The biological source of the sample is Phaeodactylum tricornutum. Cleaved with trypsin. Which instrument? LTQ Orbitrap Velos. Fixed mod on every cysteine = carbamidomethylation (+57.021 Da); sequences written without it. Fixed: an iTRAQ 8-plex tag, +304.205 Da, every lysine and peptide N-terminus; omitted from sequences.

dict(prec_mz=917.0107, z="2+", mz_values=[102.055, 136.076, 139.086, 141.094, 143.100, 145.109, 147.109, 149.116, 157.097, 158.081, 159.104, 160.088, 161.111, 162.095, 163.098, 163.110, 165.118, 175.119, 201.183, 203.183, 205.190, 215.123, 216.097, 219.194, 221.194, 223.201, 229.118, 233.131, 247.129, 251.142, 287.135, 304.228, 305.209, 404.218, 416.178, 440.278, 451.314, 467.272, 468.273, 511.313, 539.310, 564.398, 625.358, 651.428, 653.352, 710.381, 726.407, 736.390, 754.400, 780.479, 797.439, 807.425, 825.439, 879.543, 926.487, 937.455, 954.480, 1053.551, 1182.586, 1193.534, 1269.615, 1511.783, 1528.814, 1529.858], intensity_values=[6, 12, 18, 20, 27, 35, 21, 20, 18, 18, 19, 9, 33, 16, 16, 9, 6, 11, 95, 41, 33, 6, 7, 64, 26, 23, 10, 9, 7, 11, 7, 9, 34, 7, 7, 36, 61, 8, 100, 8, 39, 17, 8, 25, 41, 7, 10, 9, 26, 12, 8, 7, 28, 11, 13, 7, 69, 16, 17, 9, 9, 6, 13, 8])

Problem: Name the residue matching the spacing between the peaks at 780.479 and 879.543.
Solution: The residue matching the gap of 99.064 is valine (V), residue mass 99.068.

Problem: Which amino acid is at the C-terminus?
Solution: Residue: lysine (K).

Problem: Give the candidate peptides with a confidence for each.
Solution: YANTAEVESLK [very strong, 99%]

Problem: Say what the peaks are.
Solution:
ion	m/z
imm E	102.06
imm Y	136.08
NT internal	216.10
EV internal	229.12
ANT internal	287.14
intact tag	305.21
NTAE internal	416.18
y5++	440.28
y1	451.31
b1	468.27
a2	511.31
b2	539.31
y2	564.40
a3	625.36
y3	651.43
b3	653.35
a4	726.41
b4-H2O	736.39
b4	754.40
y4	780.48
a5	797.44
b5-H2O	807.43
b5	825.44
y5	879.54
a6	926.49
b6-NH3	937.46
b6	954.48
b7	1053.55
b8	1182.59
b9	1269.62